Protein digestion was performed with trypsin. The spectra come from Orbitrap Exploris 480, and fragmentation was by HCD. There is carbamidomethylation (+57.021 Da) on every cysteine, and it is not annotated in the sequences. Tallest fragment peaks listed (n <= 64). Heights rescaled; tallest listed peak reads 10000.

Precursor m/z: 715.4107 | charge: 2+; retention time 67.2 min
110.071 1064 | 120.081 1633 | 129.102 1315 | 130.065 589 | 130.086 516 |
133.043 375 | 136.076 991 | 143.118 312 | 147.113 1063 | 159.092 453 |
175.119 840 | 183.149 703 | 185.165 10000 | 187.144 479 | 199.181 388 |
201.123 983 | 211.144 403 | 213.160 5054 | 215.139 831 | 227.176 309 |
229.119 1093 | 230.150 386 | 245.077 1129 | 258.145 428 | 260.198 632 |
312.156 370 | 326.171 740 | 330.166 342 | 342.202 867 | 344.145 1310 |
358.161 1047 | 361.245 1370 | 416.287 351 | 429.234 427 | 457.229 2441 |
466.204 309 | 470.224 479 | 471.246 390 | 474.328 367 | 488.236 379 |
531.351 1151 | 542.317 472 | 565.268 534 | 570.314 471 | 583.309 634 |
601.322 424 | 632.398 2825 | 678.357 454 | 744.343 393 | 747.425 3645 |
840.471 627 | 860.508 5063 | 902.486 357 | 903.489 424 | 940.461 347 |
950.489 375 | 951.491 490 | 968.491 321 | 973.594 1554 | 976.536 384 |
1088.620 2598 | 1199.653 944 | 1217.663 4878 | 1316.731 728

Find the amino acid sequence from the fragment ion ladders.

The 2+ precursor at m/z 715.4107 corresponds to a neutral mass of 1428.807 Da.

y series | from C-terminus | start H2O + H+ (19.018):
y1 147.113: +128.095 = K
y2 260.198: +113.085 = L/I
y3 361.245: +101.047 = T
y4 474.328: +113.083 = L/I
y5 531.351: +57.023 = G
y6 632.398: +101.047 = T
y7 747.425: +115.027 = D
y8 860.508: +113.083 = L/I
y9 973.594: +113.086 = L/I
y10 1088.620: +115.026 = D
y11 1217.663: +129.043 = E
y12 1316.731: +99.068 = V
From the last y ion up to MH+: 113.08 = L/I

b ions: N-terminus first, starting mass one proton (1.007):
b2 213.160: +212.153 = a gap that may be L/I + V (this step gives no order)
b3 342.202: +129.042 = E
b4 457.229: +115.027 = D
b5 570.314: +113.085 = L/I

With a calculated mass of 1428.808 Da, IVEDIIDTGLTLK is the matched peptide. The ladders do not distinguish L from I.

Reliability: 99%
Explained peaks: 129.102 = y1-H2O | 130.086 = y1-NH3 | 147.113 = y1 | 185.165 = a2 | 187.144 = internal-LT-CO | 199.181 = internal-II-CO | 201.123 = internal-VE-CO | 213.160 = b2 | 215.139 = internal-LT | 227.176 = internal-II | 229.119 = internal-VE | 245.077 = internal-ED | 260.198 = y2 | 312.156 = internal-IDT-H2O | 330.166 = internal-IDT | 342.202 = b3 | 344.145 = internal-VED | 358.161 = internal-EDI | 361.245 = y3 | 429.234 = a4 | 457.229 = b4 | 471.246 = internal-EDII | 474.328 = y4 | 531.351 = y5 | 542.317 = a5 | 570.314 = b5 | 632.398 = y6 | 747.425 = y7 | 860.508 = y8 | 973.594 = y9 | 1088.620 = y10 | 1199.653 = y11-H2O | 1217.663 = y11 | 1316.731 = y12